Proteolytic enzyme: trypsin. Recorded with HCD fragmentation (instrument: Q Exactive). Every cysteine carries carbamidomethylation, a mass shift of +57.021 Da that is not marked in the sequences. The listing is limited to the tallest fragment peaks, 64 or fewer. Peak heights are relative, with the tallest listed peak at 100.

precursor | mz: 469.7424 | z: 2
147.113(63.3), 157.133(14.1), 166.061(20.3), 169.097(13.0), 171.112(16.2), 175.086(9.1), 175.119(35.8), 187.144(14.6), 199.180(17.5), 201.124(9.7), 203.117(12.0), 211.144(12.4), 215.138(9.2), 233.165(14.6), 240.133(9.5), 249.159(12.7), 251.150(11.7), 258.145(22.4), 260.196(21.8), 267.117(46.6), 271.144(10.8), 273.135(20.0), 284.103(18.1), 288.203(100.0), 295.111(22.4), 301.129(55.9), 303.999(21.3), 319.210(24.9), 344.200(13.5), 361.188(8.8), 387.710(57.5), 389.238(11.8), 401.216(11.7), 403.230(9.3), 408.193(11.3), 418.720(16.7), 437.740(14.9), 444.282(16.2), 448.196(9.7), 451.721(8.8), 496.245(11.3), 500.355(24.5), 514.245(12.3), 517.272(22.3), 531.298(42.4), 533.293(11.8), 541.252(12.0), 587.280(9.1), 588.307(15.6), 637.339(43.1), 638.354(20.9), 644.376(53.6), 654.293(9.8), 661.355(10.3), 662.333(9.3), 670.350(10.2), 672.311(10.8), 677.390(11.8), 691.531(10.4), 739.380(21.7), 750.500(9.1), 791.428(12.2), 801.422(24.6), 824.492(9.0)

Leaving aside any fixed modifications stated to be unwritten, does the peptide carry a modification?
Yes. On the peptide: oxidation on M1.

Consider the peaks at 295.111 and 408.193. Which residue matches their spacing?
The peaks are 113.082 apart, matching leucine or isoleucine (L/I) with residue mass 113.084.

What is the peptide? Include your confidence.
#1 M(+15.99)FLQDLR 0.99

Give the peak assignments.
m/z 175.12: y(1)
m/z 267.12: a(2)
m/z 288.20: y(2)
m/z 295.11: b(2)
m/z 344.20: b(3)-CH4SO
m/z 387.71: y(6)-NH3^2
m/z 403.23: y(3)
m/z 408.19: b(3)
m/z 437.74: p-CH4SO^2
m/z 587.28: b(5)-CH4SO
m/z 644.38: y(5)
m/z 791.43: y(6)

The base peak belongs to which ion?
The ion y(2) gives the peak at m/z 288.203; it corresponds to the last 2 residues (LR), charge 1+.

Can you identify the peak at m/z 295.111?
That peak, m/z 295.111, is b(2): the first 2 residues (MF), charge 1+.

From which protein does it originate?
Zinc finger CCCH-type containing, antiviral 1 like (ZC3HAV1L, A0A3Q1M007), residues 21 to 27.